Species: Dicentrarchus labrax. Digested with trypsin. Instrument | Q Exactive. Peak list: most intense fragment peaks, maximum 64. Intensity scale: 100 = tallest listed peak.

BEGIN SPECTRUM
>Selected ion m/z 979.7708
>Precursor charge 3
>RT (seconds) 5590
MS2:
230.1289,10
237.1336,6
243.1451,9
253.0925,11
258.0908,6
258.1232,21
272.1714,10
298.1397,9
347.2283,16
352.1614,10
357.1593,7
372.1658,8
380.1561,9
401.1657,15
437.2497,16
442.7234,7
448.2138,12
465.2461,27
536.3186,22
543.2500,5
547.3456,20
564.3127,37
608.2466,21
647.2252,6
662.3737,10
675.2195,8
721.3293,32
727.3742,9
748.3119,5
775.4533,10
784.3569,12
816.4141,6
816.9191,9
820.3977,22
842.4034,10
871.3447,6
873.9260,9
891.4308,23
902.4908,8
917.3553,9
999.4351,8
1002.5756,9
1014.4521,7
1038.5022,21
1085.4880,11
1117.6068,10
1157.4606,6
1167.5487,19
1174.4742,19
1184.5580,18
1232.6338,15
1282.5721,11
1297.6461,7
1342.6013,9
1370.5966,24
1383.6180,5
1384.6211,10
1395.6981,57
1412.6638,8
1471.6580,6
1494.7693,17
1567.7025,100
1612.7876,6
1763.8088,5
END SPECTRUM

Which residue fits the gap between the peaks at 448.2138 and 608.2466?
The two peaks differ by 160.0328; this matches cysteine (C) with carbamidomethylation, residue mass 160.0306.

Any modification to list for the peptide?
Yes. Present: carbamidomethylation on C6, carbamidomethylation on C9 and carbamidomethylation on C21.

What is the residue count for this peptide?
It has 25 residues.

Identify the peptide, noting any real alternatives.
AWNKPC[+57.0215]EQC[+57.0215]PVPSTDEFAVLC[+57.0215]GSER
Reliability: 99%

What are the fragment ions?
230.1289 -> a2, 243.1451 -> internal-NK, 258.0908 -> internal-PC[+57.0215], 258.1232 -> b2, 352.1614 -> y6-H2O²⁺, 357.1593 -> internal-C[+57.0215]PV, 372.1658 -> b3, 401.1657 -> internal-PSTD, 448.2138 -> y4, 608.2466 -> y5, 675.2195 -> internal-PC[+57.0215]EQC[+57.0215], 721.3293 -> y6, 784.3569 -> y14²⁺, 820.3977 -> y7, 891.4308 -> y8, 1014.4521 -> b8, 1038.5022 -> y9, 1167.5487 -> y10, 1174.4742 -> b9, 1282.5721 -> y11, 1342.6013 -> a11, 1370.5966 -> b11, 1383.6180 -> y12, 1567.7025 -> y14, 1763.8088 -> y16

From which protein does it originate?
Fibrillin-1 (fbn1, A0A8P4KN02), residues 1767 to 1791.

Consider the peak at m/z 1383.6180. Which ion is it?
m/z 1383.6180, ion y12, the last 12 residues (TDEFAVLCGSER), charge 1+.